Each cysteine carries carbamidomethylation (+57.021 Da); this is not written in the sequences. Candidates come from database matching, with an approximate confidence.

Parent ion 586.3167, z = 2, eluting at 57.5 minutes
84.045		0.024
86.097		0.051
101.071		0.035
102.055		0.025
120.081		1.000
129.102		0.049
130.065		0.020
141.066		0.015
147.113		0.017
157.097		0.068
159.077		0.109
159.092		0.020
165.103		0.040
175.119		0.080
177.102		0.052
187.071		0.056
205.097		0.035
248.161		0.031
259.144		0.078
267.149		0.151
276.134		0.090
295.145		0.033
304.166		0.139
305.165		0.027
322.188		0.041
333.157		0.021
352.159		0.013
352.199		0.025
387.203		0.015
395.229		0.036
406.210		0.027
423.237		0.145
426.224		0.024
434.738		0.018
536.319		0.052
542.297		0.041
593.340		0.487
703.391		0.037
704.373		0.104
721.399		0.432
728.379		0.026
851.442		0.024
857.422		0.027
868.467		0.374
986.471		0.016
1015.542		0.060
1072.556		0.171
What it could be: {"VGFFQGLTFR": "99%"}
Molecular formula: C57H82N14O13; Explained intensity: 87%; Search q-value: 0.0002; Neutral mass: 1170.619 Da
Assignments: {"84.045": "Q-17 immonium", "86.097": "L/I immonium", "101.071": "Q immonium", "120.081": "F immonium", "129.102": "a2", "157.097": "b2", "175.119": "y1", "177.102": "int. GF-28", "205.097": "int. GF", "267.149": "int. FF-28", "276.134": "int. FQ", "295.145": "int. FF", "304.166": "b3", "305.165": "y2-17", "322.188": "y2", "333.157": "int. FQG", "352.199": "y6-18^2+", "406.210": "y3-17", "423.237": "y3", "426.224": "y7-17^2+", "434.738": "y7^2+", "536.319": "y4", "593.340": "y5", "703.391": "y6-18", "704.373": "y6-17", "721.399": "y6", "851.442": "y7-17", "868.467": "y7", "1015.542": "y8", "1072.556": "y9"}
Another precursor seems to contribute: DAEEWFFTK, 2+, precursor 586.77. Ions: y1 147.113, b2 187.071, y2 248.161, y3 395.229, y4 542.297, y5 728.379, y6 857.422

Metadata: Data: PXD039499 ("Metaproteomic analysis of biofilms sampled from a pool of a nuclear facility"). Conditions of this sample: organism: biofilm bacterial community (Sphingomonas, Caulobacter, Acidovorax); material: biofilm scraped from pool wall; setting: storage pool for radioactive materials in a nuclear facility. Digestion: trypsin. Source instrument: Q Exactive HF.